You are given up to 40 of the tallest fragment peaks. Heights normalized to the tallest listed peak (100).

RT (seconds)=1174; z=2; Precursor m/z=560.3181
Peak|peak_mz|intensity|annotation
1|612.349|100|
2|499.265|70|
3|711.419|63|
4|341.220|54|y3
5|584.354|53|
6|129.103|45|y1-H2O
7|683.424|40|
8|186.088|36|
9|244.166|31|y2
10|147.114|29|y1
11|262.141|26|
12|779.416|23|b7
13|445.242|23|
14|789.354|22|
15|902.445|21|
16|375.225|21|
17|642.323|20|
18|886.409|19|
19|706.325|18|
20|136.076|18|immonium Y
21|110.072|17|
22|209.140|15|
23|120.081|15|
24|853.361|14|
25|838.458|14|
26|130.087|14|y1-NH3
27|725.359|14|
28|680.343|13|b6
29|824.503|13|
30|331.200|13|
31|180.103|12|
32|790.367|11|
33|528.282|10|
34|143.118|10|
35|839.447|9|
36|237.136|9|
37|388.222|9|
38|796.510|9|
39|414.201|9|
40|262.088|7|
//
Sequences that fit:
* KGYVTMVPPK [90%]
Modified residues: none
Chemical formula: C52H86N12O13S
Monoisotopic mass: 1118.6158 Da
Precursor error: +5.2 ppm
Matched intensity: 23%
Species: Saccharomyces cerevisiae
Order not fixed by the main ion series: K1-M6
Looks chimeric with: RSPTGIVLM[Oxidation]NM[Oxidation]GGPSK, 3+, precursor 559.62. Ions: 331.200 -> y3 | 388.222 -> y4 | 445.242 -> y5 | 499.265 -> b5 | 612.349 -> b6 | 706.325 -> y7 | 711.419 -> b7 | 824.503 -> b8 | 853.361 -> y8

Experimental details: The sample under study is from Saccharomyces cerevisiae. The sample: material: mitochondria; genotype: fmp40 deletion; method: Orbitrap Exploris 480, DDA positive mode. Proteolytic enzyme: trypsin. Fragmentation was carried out by HCD.